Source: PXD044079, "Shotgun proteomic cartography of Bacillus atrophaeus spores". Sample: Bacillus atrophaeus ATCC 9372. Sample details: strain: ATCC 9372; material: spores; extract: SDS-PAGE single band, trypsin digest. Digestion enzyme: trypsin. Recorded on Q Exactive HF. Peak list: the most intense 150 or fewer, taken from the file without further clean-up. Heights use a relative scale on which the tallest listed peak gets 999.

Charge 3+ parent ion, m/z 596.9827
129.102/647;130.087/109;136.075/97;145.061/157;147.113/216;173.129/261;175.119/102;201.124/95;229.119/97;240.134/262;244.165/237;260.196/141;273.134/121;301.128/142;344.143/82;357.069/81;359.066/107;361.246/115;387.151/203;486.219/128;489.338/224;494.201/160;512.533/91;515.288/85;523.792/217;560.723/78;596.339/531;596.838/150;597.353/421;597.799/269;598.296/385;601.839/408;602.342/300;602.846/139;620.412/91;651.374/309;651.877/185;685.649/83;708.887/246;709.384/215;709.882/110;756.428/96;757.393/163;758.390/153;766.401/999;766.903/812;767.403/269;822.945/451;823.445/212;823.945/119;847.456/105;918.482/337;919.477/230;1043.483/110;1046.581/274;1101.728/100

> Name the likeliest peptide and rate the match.
GSLDDVGVKAENDKTLK [99%]

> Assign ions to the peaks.
- y14++, 766.40
- y14++ M+1, 766.90
- y1-H2O+, 129.10
- y15++, 822.95
- y11++, 601.84
- y8+, 918.48
- y12++, 651.37
- y11++ M+1, 602.34
- y9+, 1046.58
- y14++ M+2, 767.40
- b3-H2O+, 240.13
- internal-SL-CO, 173.13
- y13++, 708.89
- y8+ M+1, 919.48
- y4+, 489.34
- y9++, 523.79
- y1+, 147.11
- y13++ M+1, 709.38
- y15++ M+1, 823.45
- internal-DDVG, 387.15
- y12++ M+1, 651.88
- y14-H2O++, 757.39
- b2+, 145.06
- y2+, 260.20
- y11++ M+2, 602.85
- y15++ M+2, 823.95
- y3+, 361.25
- y13++ M+2, 709.88
- y1-NH3+, 130.09
- y7+, 847.46
- internal-LD, 229.12
- internal-SL, 201.12
- internal-LDD, 344.14